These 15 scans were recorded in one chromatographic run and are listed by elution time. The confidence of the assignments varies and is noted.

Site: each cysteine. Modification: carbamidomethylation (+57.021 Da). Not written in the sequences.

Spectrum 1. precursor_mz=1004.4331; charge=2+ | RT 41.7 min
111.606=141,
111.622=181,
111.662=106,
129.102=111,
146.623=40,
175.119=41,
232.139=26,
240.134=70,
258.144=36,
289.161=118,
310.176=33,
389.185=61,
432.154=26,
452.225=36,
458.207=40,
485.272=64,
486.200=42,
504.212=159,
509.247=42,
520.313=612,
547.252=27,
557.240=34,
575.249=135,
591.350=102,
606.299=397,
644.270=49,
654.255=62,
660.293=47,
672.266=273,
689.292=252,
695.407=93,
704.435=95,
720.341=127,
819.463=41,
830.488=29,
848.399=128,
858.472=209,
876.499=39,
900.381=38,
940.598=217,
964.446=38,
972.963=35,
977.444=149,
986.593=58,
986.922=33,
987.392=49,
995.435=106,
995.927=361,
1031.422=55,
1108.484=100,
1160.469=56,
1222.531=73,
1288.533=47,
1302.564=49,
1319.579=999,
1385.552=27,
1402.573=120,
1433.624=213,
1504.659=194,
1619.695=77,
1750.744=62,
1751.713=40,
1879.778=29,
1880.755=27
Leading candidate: KEMDANPNMEQNPGYGGR
Match confidence: 99%
PTMs: none
Monoisotopic mass: 2006.8575 Da
Error: -2.9 ppm
Peaks accounted for: y1 at 175.119; y2 at 232.139; y3 at 289.161; y4 at 452.225; y5 at 509.247; y6 at 606.299; y7 at 720.341; y8 at 848.399; y9 at 977.444; y10 at 1108.484; y11 at 1222.531; y12 at 1319.579; y12(2+) at 660.293; y13 at 1433.624; y14 at 1504.659; y15 at 1619.695; y17 at 1879.778; b2 at 258.144; b3 at 389.185; b4 at 504.212; b5 at 575.249; b6 at 689.292; b8 at 900.381; b9 at 1031.422; b10 at 1160.469; b11 at 1288.533; b12 at 1402.573; y12-17 at 1302.564; b2-18 at 240.134; b4-18 at 486.200; b5-18 at 557.240; b6-17 at 672.266; b12-17 at 1385.552; a5 at 547.252; parent-18(2+) at 995.435; parent-17(2+) at 995.927; internal MDAN at 432.154

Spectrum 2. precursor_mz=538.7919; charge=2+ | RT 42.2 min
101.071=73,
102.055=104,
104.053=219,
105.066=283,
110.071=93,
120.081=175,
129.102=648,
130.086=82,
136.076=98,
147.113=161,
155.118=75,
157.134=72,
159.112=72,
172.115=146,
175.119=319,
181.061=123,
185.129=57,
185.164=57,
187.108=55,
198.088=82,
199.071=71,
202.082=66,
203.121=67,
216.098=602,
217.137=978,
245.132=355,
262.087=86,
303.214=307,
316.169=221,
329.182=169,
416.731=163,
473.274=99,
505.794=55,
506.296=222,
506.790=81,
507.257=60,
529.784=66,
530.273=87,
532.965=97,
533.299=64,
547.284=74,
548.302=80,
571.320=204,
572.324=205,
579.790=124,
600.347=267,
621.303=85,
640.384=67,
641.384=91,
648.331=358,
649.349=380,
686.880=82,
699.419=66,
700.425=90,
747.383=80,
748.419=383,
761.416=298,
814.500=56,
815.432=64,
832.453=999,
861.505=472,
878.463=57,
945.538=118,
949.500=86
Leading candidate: MIALTEDKR
Match confidence: 99%
PTMs: none
Monoisotopic mass: 1075.5696 Da
Error: -0.3 ppm
Peaks accounted for: y1 at 175.119; y2 at 303.214; y4 at 547.284; y5 at 648.331; y6 at 761.416; y7 at 832.453; y7(2+) at 416.731; y8 at 945.538; y8(2+) at 473.274; b2 at 245.132; b3 at 316.169; y7-17 at 815.432; a2 at 217.137; parent-18(2+) at 529.784; internal IA-28 at 157.134; internal IA at 185.129; imm. E at 102.055; imm. M at 104.053

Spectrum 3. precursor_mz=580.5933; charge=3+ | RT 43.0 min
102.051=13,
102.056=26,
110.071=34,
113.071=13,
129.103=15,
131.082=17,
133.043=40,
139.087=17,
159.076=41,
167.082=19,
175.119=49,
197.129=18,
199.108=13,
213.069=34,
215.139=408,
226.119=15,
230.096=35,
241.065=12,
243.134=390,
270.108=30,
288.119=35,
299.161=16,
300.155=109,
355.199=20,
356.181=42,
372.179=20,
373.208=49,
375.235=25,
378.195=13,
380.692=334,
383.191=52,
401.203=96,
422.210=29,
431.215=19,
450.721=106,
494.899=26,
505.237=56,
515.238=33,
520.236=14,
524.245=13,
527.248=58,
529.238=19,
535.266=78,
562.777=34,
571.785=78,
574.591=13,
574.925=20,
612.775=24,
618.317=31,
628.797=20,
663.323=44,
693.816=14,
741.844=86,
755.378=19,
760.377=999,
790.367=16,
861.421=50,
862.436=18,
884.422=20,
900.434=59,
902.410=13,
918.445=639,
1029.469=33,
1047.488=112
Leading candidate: CPPEDASVEHLSGGER
Match confidence: 85%
PTMs: only the fixed ones
Monoisotopic mass: 1738.7581 Da
Error: +0.0 ppm
Source protein: Energy-dependent translational throttle protein EttA (ettA, A0A6N2RKV7)
Peaks accounted for: y1 at 175.119; y5 at 505.237; y6 at 618.317; y7 at 755.378; y7(2+) at 378.195; y8 at 884.422; y12(2+) at 628.797; y14(2+) at 741.844; y14(3+) at 494.899; y15(2+) at 790.367; y10-17(2+) at 527.248; a1 at 133.043; a2 at 230.096; parent-18(3+) at 574.591; imm. E at 102.056; imm. H at 110.071; parent-18(3+) isotope at 574.925

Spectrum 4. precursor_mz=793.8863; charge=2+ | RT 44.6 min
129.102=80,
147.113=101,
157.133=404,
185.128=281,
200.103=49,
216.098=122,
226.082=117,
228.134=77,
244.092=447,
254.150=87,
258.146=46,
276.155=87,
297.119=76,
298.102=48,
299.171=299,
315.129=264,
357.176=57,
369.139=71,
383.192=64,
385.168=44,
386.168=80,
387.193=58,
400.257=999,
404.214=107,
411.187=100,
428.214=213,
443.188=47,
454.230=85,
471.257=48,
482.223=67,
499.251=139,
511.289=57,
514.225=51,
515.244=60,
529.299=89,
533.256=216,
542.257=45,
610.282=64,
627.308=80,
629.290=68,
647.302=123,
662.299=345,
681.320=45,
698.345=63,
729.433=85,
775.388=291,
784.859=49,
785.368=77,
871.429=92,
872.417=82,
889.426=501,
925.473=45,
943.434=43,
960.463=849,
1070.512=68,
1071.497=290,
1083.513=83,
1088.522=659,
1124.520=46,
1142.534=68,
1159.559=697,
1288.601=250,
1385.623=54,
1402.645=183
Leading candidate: ALNEAQANIEEQEK
Match confidence: 99%
PTMs: none
Monoisotopic mass: 1585.7584 Da
Error: -0.2 ppm
Peaks accounted for: y1 at 147.113; y2 at 276.155; y3 at 404.214; y4 at 533.256; y5 at 662.299; y6 at 775.388; y7 at 889.426; y8 at 960.463; y9 at 1088.522; y10 at 1159.559; y11 at 1288.601; y12 at 1402.645; b2 at 185.128; b3 at 299.171; b4 at 428.214; b5 at 499.251; b6 at 627.308; b7 at 698.345; b9 at 925.473; y1-18 at 129.102; y2-18 at 258.146; y4-18 at 515.244; y8-17 at 943.434; y9-18 at 1070.512; y9-17 at 1071.497; y10-17 at 1142.534; y12-17 at 1385.623; b4-17 at 411.187; b5-17 at 482.223; b6-17 at 610.282; b7-17 at 681.320; a2 at 157.133; a5 at 471.257; parent-17(2+) at 785.368; internal AQ at 200.103; internal NE-28 at 216.098; internal NE-18 at 226.082; internal LN at 228.134; internal NE at 244.092; internal NEA-18 at 297.119; internal NEA at 315.129; internal LNE at 357.176; internal NEAQ at 443.188

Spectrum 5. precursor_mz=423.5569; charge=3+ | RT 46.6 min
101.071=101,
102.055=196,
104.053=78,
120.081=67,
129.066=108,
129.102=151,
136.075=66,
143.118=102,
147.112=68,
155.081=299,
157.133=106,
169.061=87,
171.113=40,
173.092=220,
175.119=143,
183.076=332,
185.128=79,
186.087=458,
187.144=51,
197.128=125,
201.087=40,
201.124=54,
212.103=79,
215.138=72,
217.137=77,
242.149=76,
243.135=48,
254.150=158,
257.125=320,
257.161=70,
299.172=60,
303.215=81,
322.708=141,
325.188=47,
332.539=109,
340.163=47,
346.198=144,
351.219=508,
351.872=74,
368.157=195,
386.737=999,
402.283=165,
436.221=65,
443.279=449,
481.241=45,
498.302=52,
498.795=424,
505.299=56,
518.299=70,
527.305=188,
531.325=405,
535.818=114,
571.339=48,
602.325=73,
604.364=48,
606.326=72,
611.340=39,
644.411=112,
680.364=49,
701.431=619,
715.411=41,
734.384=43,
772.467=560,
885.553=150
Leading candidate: M[+15.9949]QTIVEEFKK
Match confidence: 45%
Peaks accounted for: y1 at 147.112; y5 at 680.364; y1-18 at 129.102; b2-64 at 212.103; imm. Q at 101.071; imm. E at 102.055; imm. M at 104.053; imm. F at 120.081

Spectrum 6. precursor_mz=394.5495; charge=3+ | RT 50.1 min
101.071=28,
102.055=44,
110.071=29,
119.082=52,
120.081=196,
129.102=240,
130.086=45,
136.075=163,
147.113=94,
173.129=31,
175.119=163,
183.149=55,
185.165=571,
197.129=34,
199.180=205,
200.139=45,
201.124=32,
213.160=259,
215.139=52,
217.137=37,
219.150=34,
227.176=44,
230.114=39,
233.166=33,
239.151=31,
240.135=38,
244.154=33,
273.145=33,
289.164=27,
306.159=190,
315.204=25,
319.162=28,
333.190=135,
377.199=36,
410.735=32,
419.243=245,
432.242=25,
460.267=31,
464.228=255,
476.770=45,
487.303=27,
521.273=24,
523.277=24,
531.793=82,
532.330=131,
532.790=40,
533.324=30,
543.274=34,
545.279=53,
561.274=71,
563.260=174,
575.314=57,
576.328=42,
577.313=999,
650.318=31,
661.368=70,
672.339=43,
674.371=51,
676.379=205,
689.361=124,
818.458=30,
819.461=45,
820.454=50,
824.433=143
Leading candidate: TQKYELLMR
Match confidence: 99%
PTMs: none
Monoisotopic mass: 1180.6274 Da
Error: -0.6 ppm
Source protein: Uncharacterized protein (DWX27_04625, A0AAQ0LP21)
Peaks accounted for: y1 at 175.119; y2 at 306.159; y3 at 419.243; y4 at 532.330; y5 at 661.368; y6 at 824.433; y7(2+) at 476.770; b2 at 230.114; b4 at 521.273; b5 at 650.318; y8-18(2+) at 531.793; imm. Q at 101.071; imm. E at 102.055; imm. Y at 136.075

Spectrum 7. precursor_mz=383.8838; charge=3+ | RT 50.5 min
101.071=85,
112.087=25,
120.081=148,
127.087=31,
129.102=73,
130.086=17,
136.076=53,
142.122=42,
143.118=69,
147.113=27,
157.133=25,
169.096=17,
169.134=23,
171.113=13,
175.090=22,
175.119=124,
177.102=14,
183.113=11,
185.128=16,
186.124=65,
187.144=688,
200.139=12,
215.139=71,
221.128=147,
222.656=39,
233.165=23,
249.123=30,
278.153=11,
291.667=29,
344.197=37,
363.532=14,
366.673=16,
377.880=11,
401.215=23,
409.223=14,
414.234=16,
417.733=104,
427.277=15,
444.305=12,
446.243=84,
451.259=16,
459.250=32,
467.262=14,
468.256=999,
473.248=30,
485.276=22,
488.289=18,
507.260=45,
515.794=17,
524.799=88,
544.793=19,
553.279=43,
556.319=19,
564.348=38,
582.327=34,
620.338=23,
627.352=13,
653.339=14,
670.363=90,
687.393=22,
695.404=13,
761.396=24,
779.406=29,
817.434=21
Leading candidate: TITFNELRR
Match confidence: 99%
PTMs: none
Monoisotopic mass: 1148.6302 Da
Error: -0.6 ppm
Peaks accounted for: y1 at 175.119; y3 at 444.305; y3(2+) at 222.656; y5 at 687.393; y5(2+) at 344.197; y6(2+) at 417.733; y7(2+) at 468.256; y8(2+) at 524.799; b2 at 215.139; y3-17 at 427.277; y4-17 at 556.319; y5-17 at 670.363; y6-17 at 817.434; y6-17(2+) at 409.223; y7-18(2+) at 459.250; y8-18(2+) at 515.794; a2 at 187.144; parent-18(3+) at 377.880; internal TF-28 at 221.128; internal TF at 249.123; imm. R-17 at 112.087; imm. F at 120.081

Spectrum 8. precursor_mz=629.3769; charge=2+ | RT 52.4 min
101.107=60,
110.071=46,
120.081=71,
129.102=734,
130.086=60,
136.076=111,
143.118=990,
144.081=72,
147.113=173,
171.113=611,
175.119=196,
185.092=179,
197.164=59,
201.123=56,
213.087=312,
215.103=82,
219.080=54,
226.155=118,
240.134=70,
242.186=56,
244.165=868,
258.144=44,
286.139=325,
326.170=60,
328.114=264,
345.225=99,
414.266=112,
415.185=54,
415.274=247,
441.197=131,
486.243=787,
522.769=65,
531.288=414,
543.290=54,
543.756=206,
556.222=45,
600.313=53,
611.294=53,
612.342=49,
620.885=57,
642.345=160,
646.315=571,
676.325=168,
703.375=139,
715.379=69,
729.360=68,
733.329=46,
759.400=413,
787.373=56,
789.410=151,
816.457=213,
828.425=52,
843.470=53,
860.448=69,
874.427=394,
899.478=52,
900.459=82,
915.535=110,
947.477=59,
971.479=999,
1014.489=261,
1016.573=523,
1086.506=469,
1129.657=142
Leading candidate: KITVLEQSLAR
Match confidence: 90%
PTMs: none
Monoisotopic mass: 1256.7452 Da
Error: -4.8 ppm
Peaks accounted for: y1 at 175.119; y6 at 703.375; y7 at 816.457; y9 at 1016.573; y10 at 1129.657; b2 at 242.186; a1 at 101.107
Likely also present: AVDPDLDGEAVR, 2+, precursor 628.81. Ions: b2 at 171.113; b3 at 286.139; y3 at 345.225; y5 at 531.288; y6 at 646.315; y7 at 759.400; y8 at 874.427; y9 at 971.479; y10 at 1086.506

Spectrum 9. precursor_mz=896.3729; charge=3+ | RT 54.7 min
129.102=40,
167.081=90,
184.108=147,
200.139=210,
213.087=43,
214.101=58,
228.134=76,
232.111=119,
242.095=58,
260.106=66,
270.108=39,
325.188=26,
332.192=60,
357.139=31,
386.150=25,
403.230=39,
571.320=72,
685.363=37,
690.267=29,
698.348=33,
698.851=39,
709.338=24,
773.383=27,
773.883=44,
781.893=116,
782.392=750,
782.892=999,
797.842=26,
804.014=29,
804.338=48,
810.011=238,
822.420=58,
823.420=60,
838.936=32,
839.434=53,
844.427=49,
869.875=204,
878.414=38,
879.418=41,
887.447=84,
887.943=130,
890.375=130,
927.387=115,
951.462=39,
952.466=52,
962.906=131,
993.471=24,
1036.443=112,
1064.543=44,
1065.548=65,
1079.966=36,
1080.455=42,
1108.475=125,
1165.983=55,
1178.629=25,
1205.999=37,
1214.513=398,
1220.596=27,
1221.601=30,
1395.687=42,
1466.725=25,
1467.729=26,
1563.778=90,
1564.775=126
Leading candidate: QMPDGSFADGSACGNETASNRPMMR
Match confidence: 90%
PTMs: only the fixed ones
Monoisotopic mass: 2686.0992 Da
Error: -0.9 ppm
Source protein: Pullulanase (pulA, A0A6N2TBN0)
Peaks accounted for: y14(2+) at 797.842; y16(2+) at 869.875; y17(2+) at 927.387; y18(2+) at 962.906; y19(2+) at 1036.443; y20(2+) at 1079.966; y21(2+) at 1108.475; y22(2+) at 1165.983; y23(2+) at 1214.513; y23(3+) at 810.011; b2 at 260.106; y23-17(2+) at 1205.999; b2-18 at 242.095; a2 at 232.111; parent-18(3+) at 890.375; internal PDG at 270.108; internal PDGS at 357.139
Likely also present: NLPAGCILEHNPAAGQK, 2+, precursor 895.45. Ions: b2 at 228.134; b3 at 325.188; y3 at 332.192; y4 at 403.230; y6 at 571.320; y7 at 685.363; y8 at 822.420; y9 at 951.462; y10 at 1064.543

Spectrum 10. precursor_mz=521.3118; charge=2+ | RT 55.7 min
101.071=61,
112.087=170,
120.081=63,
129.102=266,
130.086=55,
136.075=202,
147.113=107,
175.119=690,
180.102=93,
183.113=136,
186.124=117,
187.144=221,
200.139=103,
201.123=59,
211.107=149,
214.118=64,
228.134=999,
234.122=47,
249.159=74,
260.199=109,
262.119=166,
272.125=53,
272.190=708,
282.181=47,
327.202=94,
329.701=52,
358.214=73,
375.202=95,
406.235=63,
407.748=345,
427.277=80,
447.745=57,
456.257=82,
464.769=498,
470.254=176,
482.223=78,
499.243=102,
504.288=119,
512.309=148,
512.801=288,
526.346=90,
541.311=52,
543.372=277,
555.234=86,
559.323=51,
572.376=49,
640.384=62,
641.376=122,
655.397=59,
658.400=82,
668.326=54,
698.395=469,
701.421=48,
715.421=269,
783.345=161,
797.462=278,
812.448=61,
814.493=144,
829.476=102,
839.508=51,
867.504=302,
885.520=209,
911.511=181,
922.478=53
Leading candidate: LNVGDVLRR
Match confidence: 99%
PTMs: none
Monoisotopic mass: 1040.6091 Da
Error: -0.0 ppm
Peaks accounted for: y1 at 175.119; y4 at 543.372; y4(2+) at 272.190; y5 at 658.400; y5(2+) at 329.701; y6 at 715.421; y6(2+) at 358.214; y7 at 814.493; y7(2+) at 407.748; y8(2+) at 464.769; b2 at 228.134; b3 at 327.202; b8 at 867.504; y3-17 at 427.277; y4-17 at 526.346; y5-18 at 640.384; y5-17 at 641.376; y6-17 at 698.395; y7-17 at 797.462; y8-17 at 911.511; y8-17(2+) at 456.257; b2-17 at 211.107; b5-17 at 482.223; a2 at 200.139; a8 at 839.508; parent-18(2+) at 512.309; parent-17(2+) at 512.801; internal NV-28 at 186.124; internal NV at 214.118; internal VGD at 272.125; imm. R-17 at 112.087

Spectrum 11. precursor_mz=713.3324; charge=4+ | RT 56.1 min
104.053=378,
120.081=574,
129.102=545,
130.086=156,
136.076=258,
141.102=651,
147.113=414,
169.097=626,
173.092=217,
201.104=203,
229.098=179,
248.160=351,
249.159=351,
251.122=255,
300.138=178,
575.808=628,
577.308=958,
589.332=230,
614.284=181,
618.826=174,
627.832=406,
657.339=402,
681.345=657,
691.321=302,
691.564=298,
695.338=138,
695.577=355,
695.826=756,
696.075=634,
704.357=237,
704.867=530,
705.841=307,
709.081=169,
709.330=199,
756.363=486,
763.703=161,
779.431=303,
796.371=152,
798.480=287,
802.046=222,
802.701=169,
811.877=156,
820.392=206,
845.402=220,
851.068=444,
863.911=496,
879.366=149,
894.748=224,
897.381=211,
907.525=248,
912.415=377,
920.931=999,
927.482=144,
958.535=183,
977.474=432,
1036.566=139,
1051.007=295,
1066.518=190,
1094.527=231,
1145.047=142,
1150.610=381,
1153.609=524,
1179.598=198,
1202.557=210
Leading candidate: APMFDTSFINSQTSHDRNPDAKNEK
Match confidence: 99%
PTMs: none
Monoisotopic mass: 2849.3039 Da
Error: -1.2 ppm
Peaks accounted for: y1 at 147.113; y5 at 589.332; y6 at 704.357; y12(2+) at 705.841; y13(2+) at 756.363; y14(2+) at 820.392; y15(2+) at 863.911; y16(2+) at 920.931; y16(3+) at 614.284; y17(2+) at 977.474; y18(2+) at 1051.007; y19(2+) at 1094.527; y20(2+) at 1145.047; y20(3+) at 763.703; y21(2+) at 1202.557; y21(3+) at 802.046; y22(3+) at 851.068; y23(3+) at 894.748; y24(4+) at 695.577; b2 at 169.097; b3 at 300.138; b8 at 897.381; y1-18 at 129.102; y1-17 at 130.086; y14-17(2+) at 811.877; y16-17(2+) at 912.415; b8-18 at 879.366; a2 at 141.102; parent-17(4+) at 709.081; imm. M at 104.053; imm. F at 120.081; y24(4+) isotope at 695.826; y24(4+) 2nd isotope at 696.075; parent-17(4+) isotope at 709.330
Likely also present: LYNEKEFAALTK, 2+, precursor 713.88. Ions: y2 at 248.160; y7 at 779.431; y8 at 907.525; y9 at 1036.566; b9 at 1066.518; y10 at 1150.610; b10 at 1179.598

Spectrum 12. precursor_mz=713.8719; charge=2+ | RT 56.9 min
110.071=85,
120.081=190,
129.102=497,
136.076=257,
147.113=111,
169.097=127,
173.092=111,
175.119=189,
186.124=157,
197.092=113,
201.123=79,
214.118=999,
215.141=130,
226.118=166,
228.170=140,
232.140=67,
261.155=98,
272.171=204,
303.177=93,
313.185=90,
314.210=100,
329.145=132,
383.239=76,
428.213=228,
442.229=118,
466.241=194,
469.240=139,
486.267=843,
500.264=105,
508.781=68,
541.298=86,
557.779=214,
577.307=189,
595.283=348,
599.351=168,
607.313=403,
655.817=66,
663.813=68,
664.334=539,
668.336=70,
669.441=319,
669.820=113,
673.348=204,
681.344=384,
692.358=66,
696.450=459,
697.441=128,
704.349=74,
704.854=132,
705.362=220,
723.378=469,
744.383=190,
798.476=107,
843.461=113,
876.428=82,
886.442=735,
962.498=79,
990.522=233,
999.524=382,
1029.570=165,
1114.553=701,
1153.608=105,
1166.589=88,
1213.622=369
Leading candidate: VNVDLYKEYAGR
Match confidence: 99%
PTMs: none
Monoisotopic mass: 1425.7252 Da
Error: +2.8 ppm
Peaks accounted for: y1 at 175.119; y2 at 232.140; y3 at 303.177; y4 at 466.241; y5 at 595.283; y6 at 723.378; y7 at 886.442; y8 at 999.524; y8(2+) at 500.264; y9 at 1114.553; y9(2+) at 557.779; y10 at 1213.622; y10(2+) at 607.313; y11(2+) at 664.334; b2 at 214.118; b3 at 313.185; b4 at 428.213; b5 at 541.298; y11-17(2+) at 655.817; b2-17 at 197.092; a2 at 186.124; parent-17(2+) at 705.362; internal NVD at 329.145; internal NVDL at 442.229; imm. Y at 136.076
Likely also present: VSGM[+15.9949]AAEGGNYVFVAPDKEGK, 3+, precursor 714.68. Ions: y1 at 147.113; y6 at 673.348; y7 at 744.383; y8 at 843.461; y9 at 990.522

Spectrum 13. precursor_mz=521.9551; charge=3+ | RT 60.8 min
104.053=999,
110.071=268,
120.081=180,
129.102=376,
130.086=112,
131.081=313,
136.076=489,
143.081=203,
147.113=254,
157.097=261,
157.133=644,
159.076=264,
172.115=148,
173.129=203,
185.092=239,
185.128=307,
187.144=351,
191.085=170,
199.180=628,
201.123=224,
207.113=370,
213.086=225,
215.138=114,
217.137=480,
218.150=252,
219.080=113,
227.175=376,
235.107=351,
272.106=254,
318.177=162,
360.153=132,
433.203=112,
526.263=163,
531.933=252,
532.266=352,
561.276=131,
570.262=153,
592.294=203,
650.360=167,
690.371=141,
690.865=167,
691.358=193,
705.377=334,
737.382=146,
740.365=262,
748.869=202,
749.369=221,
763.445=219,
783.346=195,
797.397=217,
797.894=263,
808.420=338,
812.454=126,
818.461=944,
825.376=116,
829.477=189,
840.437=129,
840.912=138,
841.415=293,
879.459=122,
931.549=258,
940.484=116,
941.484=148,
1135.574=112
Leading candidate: ALANSSSGIIAEFKR
Match confidence: 60%
Peaks accounted for: y5 at 650.360; y6 at 763.445; y13(2+) at 690.371; b2 at 185.128; b6-18 at 526.263; a2 at 157.133; imm. F at 120.081
Likely also present: ILLINTTEK, 2+, precursor 522.82. Ions: y1 at 147.113; b2 at 227.175; y5 at 592.294; y6 at 705.377; y7 at 818.461; y8 at 931.549

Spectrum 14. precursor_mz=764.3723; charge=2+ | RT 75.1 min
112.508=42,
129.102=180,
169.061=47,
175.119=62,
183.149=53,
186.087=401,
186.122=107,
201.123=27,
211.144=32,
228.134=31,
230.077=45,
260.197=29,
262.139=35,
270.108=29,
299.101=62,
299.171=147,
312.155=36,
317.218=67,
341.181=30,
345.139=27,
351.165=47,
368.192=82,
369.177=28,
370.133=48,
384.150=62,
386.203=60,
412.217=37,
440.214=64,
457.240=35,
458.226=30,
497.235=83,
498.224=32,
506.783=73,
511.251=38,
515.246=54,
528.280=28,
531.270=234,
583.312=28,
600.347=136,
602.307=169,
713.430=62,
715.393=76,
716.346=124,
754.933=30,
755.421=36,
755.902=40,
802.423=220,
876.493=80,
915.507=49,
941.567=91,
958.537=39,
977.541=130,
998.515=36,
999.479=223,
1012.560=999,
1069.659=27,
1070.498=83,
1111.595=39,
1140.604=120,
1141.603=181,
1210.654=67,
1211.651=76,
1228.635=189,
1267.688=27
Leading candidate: DNSAYTYLPQSIR
Match confidence: 90%
PTMs: none
Monoisotopic mass: 1526.7365 Da
Error: -4.2 ppm
Peaks accounted for: y1 at 175.119; y5 at 600.347; y6 at 713.430; y7 at 876.493; y8 at 977.541; y9 at 1140.604; y10 at 1211.651; b2 at 230.077; b3-18 at 299.101; b4-18 at 370.133
Likely also present: ANLSEPISLAPMQR, 2+, precursor 763.90. Ions: b2 at 186.087; b3 at 299.171; b4 at 386.203; b5 at 515.246; y4 at 531.270; y5 at 602.307; y6 at 715.393; y7 at 802.423; y8 at 915.507; y9 at 1012.560; y10 at 1141.603; y11 at 1228.635

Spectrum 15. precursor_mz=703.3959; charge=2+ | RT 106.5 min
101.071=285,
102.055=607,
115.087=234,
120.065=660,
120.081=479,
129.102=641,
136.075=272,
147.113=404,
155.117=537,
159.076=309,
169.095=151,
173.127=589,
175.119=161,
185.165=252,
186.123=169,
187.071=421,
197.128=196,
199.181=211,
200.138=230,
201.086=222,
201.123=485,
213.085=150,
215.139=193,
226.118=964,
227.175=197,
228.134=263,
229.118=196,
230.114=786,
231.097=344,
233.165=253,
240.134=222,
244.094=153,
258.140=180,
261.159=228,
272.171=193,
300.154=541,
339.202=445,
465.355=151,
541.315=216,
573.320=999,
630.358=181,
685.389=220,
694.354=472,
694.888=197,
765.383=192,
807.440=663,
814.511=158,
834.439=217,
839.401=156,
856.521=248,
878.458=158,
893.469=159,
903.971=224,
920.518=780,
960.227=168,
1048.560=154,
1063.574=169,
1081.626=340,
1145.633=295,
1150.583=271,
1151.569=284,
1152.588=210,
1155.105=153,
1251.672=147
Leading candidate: IFPQILAVM[+15.9949]TTR
Match confidence: 90%
PTMs: oxidation on M9
Monoisotopic mass: 1404.7799 Da
Error: -1.9 ppm
Source protein: Glycine dehydrogenase (decarboxylating) (gcvP, A0A6N2SGA2)
Peaks accounted for: y1 at 175.119; y6 at 694.354; y7 at 807.440; y8 at 920.518; y10 at 1145.633; y10(2+) at 573.320; b2 at 261.159; y6-64 at 630.358; y8-64 at 856.521; a2 at 233.165; parent-17(2+) at 694.888; internal PQI at 339.202; imm. Q at 101.071; imm. F at 120.081

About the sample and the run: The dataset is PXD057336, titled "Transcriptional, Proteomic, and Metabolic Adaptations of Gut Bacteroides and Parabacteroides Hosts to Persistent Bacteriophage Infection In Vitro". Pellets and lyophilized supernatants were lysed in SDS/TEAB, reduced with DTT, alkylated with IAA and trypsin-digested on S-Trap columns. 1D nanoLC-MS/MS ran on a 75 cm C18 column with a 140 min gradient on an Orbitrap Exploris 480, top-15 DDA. Proteolytic enzyme: trypsin. The mass spectrometer used was Orbitrap Exploris 480, with HCD as the fragmentation method.